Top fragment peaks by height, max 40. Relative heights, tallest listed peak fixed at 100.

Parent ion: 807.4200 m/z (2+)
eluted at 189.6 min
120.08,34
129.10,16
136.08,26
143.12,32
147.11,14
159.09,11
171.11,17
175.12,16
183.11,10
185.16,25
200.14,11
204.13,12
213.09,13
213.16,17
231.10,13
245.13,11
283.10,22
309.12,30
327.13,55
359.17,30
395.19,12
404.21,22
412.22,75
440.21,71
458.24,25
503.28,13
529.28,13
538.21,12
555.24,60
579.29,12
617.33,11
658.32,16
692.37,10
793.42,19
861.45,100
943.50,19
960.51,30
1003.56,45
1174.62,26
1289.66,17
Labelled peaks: 861.45: y8, 412.22: a4, 440.21: b4, 555.24: b5, 327.13: b3, 120.08: immonium F, 143.12: VA-28 internal, 960.51: y9, 359.17: PFN internal, 309.12: b3-18, 1174.62: y11, 458.24: VPFN internal, 404.21: y4, 171.11: VA internal, 129.10: y1-18, 658.32: PFNVAE internal, 147.11: y1, 503.28: y5, 213.09: b2, 529.28: PFNVA internal, 538.21: b5-17, 204.13: y2, 245.13: PF internal, 617.33: y6, 692.37: y13-18^2
First choice: [Gln->pyro-Glu]-QTNIDVVPFNVAEGK [90%]
Mods: cyclisation to pyroglutamate on the N-terminus | Bond coverage: 11 of 14 | Source protein: Cell adhesion molecule CEACAM7 (CEACAM7, Q14002) | Residues: 35-49 | Protein's organism: Homo sapiens | Measured neutral mass: 1612.825 Da

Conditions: The specimen is from Homo sapiens. Conditions of this sample: material: colon mucosa biopsy (sigmoid); clinical group: healthy control; method: nanoLC C18, Q Exactive Plus, positive DDA, label-free. Acquired with HCD fragmentation.